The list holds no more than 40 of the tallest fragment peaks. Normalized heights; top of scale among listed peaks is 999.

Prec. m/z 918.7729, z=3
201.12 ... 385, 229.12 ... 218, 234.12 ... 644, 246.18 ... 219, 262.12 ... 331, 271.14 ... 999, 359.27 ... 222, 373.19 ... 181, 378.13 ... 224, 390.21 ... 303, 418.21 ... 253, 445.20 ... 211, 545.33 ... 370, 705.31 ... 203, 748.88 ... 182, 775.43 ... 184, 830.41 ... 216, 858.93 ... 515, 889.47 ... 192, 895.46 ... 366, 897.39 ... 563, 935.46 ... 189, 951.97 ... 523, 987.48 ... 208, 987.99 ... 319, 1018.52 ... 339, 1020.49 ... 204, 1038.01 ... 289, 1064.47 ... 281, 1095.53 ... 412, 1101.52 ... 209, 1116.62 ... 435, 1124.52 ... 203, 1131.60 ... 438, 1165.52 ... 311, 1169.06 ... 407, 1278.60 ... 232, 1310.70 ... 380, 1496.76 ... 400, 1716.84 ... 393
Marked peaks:
246.18,y2 +VK
359.27,y3 +L
545.33,y5 +GE
1116.62,y10
1310.70,y12 +GH
1496.76,y14 +GE
748.88,y14²⁺
830.41,y15²⁺ +Y
1716.84,y16 +G
858.93,y16²⁺
951.97,y17²⁺ +W
987.48,y18²⁺ +A
1038.01,y19²⁺ +T
1095.53,y20²⁺ +D
1169.06,y21²⁺ +F
271.14,b3 +GVN
418.21,b4 +F
390.21,a4
234.12,internal NF-CO
262.12,internal NF
987.99,y18²⁺ 13C
Putative IDs:
1. GVNFFDTAWGYGEGHSEELLGELVK: 0.99
Modified residues: none; Theoretical neutral mass: 2753.2973 Da; Precursor mass error: -0.2 ppm; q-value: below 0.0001

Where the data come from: The sample under study is from Maribacter sp. MAR_2009_72. The sample: strain: MAR_2009_72 (DSM 29384); material: cells; medium: HaHa_100V with 0.3 g/L casamino acids; treatment: galactose; dose: 2 g/L; time: harvest at OD600 0.25. The enzyme used for digestion was trypsin. Mass spectrometer Q Exactive HF, fragmentation HCD.